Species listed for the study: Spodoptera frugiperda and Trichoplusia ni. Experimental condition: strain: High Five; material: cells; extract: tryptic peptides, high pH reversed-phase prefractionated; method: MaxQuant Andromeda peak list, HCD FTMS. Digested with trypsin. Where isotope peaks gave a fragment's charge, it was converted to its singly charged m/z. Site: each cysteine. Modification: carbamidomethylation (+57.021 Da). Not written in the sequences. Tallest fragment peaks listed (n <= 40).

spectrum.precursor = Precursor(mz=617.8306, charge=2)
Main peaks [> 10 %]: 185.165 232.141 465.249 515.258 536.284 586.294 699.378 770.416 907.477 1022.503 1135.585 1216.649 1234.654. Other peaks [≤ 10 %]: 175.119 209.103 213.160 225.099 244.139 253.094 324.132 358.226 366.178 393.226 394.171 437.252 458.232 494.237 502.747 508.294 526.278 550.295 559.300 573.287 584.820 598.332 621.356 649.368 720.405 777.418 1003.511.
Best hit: VLDHALAGPEGR, 0.99
Molecular formula: C53H87N17O17 | Theoretical neutral mass: 1233.6466 Da | Mass error: +0.1 ppm | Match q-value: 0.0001 | Organism: Trichoplusia ni | Order not fixed by the main ion series: P9-E10
Annotated peaks: y1 175.12 | a2 185.17 | internal HA 209.10 | b2 213.16 | internal DH-CO 225.10 | y2 232.14 | internal DH 253.09 | internal DHA 324.13 | internal LDH 366.18 | internal HALA 393.23 | a4 437.25 | y4 458.23 | b4 465.25 | y10-H2O++ 502.75 | y5 515.26 | b5 536.28 | y6 586.29 | b6 649.37 | y7 699.38 | b7 720.41 | y8 770.42 | b8 777.42 | y9 907.48 | y10 1022.50 | y11 1135.59 | prec 1234.65